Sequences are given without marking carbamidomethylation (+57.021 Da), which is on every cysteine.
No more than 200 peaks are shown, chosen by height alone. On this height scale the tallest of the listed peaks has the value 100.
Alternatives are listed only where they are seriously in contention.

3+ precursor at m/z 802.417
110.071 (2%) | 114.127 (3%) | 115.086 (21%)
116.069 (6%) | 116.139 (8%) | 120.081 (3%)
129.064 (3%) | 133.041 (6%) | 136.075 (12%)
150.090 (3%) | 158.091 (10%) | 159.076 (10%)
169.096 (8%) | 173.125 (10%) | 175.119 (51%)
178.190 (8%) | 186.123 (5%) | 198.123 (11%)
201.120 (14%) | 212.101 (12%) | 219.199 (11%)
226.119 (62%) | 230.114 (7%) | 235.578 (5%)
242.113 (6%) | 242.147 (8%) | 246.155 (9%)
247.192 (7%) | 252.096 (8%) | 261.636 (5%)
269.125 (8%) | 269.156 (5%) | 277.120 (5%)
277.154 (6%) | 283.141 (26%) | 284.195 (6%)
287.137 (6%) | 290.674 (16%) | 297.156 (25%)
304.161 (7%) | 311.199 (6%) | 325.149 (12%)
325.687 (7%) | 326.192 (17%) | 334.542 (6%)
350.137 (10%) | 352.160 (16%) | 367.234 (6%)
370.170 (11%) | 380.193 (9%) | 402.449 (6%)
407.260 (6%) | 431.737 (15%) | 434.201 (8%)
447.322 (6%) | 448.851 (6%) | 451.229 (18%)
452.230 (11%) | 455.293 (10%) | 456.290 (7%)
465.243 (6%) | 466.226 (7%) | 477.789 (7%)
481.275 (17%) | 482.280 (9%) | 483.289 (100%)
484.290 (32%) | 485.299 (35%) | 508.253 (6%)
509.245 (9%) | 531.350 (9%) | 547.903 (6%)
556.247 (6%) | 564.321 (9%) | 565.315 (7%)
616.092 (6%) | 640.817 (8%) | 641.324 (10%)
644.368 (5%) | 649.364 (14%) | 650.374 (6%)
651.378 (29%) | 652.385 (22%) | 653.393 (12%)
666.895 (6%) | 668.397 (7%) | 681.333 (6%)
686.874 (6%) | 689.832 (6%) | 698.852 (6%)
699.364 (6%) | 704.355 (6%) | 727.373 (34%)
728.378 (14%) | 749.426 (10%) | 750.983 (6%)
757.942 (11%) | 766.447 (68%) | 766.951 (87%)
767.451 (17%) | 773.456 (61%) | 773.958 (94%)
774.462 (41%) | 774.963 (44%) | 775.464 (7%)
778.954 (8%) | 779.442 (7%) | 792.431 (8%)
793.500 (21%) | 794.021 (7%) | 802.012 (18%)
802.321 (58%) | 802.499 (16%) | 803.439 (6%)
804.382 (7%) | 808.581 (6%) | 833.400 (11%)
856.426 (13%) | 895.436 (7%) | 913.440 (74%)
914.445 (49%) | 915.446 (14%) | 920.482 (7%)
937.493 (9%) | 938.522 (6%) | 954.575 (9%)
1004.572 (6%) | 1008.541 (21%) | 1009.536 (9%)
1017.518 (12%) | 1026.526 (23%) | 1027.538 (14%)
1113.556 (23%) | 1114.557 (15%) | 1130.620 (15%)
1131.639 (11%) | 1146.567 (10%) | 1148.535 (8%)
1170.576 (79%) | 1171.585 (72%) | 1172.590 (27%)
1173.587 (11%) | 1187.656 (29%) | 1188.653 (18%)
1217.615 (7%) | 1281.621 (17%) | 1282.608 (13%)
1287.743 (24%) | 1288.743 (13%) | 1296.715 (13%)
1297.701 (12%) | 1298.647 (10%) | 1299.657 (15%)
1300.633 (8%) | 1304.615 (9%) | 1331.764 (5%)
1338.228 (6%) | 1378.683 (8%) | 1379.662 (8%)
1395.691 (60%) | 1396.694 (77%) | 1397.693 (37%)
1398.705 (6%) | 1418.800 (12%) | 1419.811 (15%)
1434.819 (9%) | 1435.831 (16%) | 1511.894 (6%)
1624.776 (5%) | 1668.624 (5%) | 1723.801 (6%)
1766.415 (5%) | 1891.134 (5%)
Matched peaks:
120.081,imm. F
136.075,imm. Y
158.091,y(1)-NH3
175.119,y(1)
212.101,TGA-H2O internal
226.119,y(3)++
230.114,TGA internal
283.141,GPQ internal
287.137,y(2)-NH3
297.156,QPA internal
304.161,y(2)
350.137,GEY internal
370.170,PQGS internal
380.193,GPQP internal
434.201,y(3)-NH3
451.229,y(3)
452.230,y(3) 13C
485.299,b(5)
640.817,y(11)-H2O++
641.324,y(11)-H2O++ 13C
689.832,y(12)-NH3++
727.373,y(5)
728.378,y(5) 13C
804.382,y(15)-NH3++
856.426,y(6)
895.436,y(7)-H2O
913.440,y(7)
914.445,y(7) 13C
915.446,y(7) 13C2
1026.526,y(8)
1027.538,y(8) 13C
1113.556,y(9)
1114.557,y(9) 13C
1170.576,y(10)
1171.585,y(10) 13C
1172.590,y(10) 13C2
1173.587,y(10) 13C3
1281.621,y(11)-NH3
1298.647,y(11)
1395.691,y(12)
1396.694,y(12) 13C
1397.693,y(12) 13C2
1398.705,y(12) 13C3
Sequences that fit:
1) [+32.0564]-VAGPQPAQTGAPQGSLGEYLFER (0.90)
Chemical formula: C107H161[2H]4N29O34
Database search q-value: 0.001
Order not shown by the fragments: V1-Q5, P6-A11, Y19-L20

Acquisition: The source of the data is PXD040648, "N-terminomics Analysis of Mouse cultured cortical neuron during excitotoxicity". Origin (species): Mus musculus. Sample details: strain: C57BL/6; material: primary cortical neurons (embryonic, 7 days in vitro); medium: neurobasal medium with B27; extract: N-terminal peptide enrichment (TAILS); fraction: fraction 1. The protease here was trypsin. Fragment spectra were generated by HCD and measured on LTQ Orbitrap.